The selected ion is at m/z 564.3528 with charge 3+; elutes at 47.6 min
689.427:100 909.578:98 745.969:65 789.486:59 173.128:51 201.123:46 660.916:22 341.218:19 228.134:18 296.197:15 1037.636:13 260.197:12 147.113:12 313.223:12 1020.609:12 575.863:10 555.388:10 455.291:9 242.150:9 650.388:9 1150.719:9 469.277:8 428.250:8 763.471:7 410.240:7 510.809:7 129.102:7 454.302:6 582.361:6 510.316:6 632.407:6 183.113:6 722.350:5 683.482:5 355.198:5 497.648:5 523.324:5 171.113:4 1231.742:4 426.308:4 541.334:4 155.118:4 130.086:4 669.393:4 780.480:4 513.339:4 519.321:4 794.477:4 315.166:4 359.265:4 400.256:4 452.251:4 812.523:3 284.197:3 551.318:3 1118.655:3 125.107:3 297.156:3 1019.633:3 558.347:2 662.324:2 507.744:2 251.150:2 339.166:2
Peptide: LSLGGLLQPEKPVVLK
Reliability: very strong
Modifications: none
Formula: C79H139N19O21
Calculated monoisotopic mass: 1690.0393 Da
Precursor mass error: -1.6 ppm
Matched intensity: 90%
Bond coverage: 14 of 15
Peaks accounted for:
129.102  y1-H2O
130.086  y1-NH3
147.113  y1
171.113  internal LG
173.128  a2
183.113  b2-H2O
201.123  b2
228.134  internal LGG
242.150  internal LQ
260.197  y2
284.197  internal GLL
296.197  b3-H2O
315.166  internal SLGG
341.218  internal LGGL
355.198  internal PEK
359.265  y3
400.256  a5
410.240  b5-H2O
428.250  b5
452.251  internal PEKP
455.291  y8++
497.648  y14+++
510.316  y9-H2O++
510.809  y9-NH3++
513.339  a6
519.321  y9++
523.324  b6-H2O
541.334  b6
551.318  internal PEKPV
555.388  y5
558.347  precursor-H2O+++
575.863  y10++
632.407  y11++
650.388  internal PEKPVV
660.916  y12++
683.482  y6
689.427  y13++
745.969  y14++
780.480  y15-H2O++
789.486  y15++
812.523  y7
909.578  y8
1019.633  y9-H2O
1020.609  y9-NH3
1037.636  y9
1118.655  b11-H2O
1150.719  y10

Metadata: Sample organism: Homo sapiens. The sample: clinical group: histologically normal; time: adult; material: liver; extract: SDS-PAGE gel protein fractionation; method: gel fractionation, LTQ Orbitrap Velos; fraction: 03. Digested with trypsin. Precursors were fragmented using HCD.